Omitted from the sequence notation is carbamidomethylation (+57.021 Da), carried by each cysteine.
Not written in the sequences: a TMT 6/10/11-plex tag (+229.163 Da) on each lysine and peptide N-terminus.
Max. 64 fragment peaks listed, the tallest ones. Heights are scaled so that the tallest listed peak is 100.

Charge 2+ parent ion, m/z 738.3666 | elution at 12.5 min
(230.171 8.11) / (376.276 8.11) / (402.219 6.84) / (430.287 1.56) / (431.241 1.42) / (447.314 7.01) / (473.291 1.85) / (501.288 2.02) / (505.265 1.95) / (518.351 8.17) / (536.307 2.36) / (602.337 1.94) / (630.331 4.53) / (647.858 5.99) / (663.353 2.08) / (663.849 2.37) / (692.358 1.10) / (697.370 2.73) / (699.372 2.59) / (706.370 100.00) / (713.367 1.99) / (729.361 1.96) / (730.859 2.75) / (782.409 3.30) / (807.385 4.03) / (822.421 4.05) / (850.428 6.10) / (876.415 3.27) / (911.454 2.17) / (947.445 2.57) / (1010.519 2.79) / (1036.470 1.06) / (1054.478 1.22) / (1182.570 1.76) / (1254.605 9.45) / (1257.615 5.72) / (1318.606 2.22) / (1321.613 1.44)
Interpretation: GDVEM(+15.99)YCK (0.90)
PTMs: oxidation on M5
Monoisotopic mass: 1474.7202 Da
Cleavages seen: 6 of 7
Taxon: Chlamydomonas reinhardtii
Neutral mass: 1474.719 Da
Residues whose order the peaks leave open: G1-D2
Peak annotations:
230.171,cleaved tag
376.276,y1
402.219,b2
473.291,a3
501.288,b3
536.307,y2
602.337,a4
630.331,b4
699.372,y3
706.370,p-CH4SO++
713.367,b5-CH4SO
729.361,p-H2O++
782.409,y4-CH4SO
911.454,y5-CH4SO
1010.519,y6-CH4SO

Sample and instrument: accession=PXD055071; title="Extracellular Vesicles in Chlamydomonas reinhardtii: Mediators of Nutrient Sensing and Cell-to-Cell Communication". The sample was obtained from Chlamydomonas reinhardtii. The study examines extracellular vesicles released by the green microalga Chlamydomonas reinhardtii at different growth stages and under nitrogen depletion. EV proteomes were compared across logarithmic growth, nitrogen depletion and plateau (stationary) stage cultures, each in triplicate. Conditions of this sample: material: extracellular vesicles from culture medium. The digesting enzyme was trypsin. Fragmentation by HCD; spectra measured on Orbitrap Fusion.